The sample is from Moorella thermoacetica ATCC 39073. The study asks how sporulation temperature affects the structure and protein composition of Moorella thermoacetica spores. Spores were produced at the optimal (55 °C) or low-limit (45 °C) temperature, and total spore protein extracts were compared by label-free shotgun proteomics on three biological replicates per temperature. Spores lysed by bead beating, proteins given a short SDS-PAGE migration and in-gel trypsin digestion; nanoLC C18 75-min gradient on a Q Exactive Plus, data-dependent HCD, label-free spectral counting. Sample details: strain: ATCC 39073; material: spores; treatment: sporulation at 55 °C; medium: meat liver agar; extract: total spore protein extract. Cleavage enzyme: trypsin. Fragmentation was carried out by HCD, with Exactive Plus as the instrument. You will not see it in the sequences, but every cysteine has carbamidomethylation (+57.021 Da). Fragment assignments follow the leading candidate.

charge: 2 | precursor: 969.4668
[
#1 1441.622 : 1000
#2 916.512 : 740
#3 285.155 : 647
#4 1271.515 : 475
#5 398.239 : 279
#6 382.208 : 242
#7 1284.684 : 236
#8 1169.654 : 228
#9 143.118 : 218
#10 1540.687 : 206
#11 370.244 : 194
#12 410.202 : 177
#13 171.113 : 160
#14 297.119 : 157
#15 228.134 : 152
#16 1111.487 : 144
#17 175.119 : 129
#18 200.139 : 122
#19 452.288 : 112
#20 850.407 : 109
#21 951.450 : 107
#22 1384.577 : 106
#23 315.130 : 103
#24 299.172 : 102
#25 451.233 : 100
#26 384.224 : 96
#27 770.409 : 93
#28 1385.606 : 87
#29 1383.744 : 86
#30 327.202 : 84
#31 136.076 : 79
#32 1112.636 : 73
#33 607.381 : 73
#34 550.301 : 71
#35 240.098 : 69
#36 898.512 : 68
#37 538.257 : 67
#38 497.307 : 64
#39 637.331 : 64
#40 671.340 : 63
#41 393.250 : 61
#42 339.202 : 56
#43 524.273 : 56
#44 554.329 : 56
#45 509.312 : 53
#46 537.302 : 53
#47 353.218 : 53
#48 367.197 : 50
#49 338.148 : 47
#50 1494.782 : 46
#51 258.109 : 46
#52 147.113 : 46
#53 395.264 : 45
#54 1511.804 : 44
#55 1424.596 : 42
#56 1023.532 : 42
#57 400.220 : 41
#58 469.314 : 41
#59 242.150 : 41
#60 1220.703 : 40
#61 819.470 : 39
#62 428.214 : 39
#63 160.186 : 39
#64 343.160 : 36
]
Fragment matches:
- y1 +R, 175.119
- y2 +M(diox), 338.148
- y3 +L, 451.233
- y4 +V, 550.301
- y7 +GNE, 850.407
- y8 +T, 951.450
- y9 +C, 1111.487
- y10 +C, 1271.515
- y12 +GI, 1441.622
- y13 +V, 1540.687
- b2 +GI, 171.113
- b3 +N, 285.155
- b4 +L, 398.239
- b5 +V, 497.307
- b6 +G, 554.329
- y12-NH3, 1424.596
- b6-NH3, 537.302
- a2, 143.118
- a4, 370.244
- a5, 469.314
- internal IN-CO, 200.139
- internal IN, 228.134
- internal NLV, 327.202
- internal NEV, 343.160
- internal NLVG, 384.224
Assignment: GINLVGICCTGNEVLM(diox)R (prob. 0.90)
PTMs: dioxidation on M16 | Bonds covered: 13 of 16 | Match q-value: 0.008 | Neutral mass: 1936.919 Da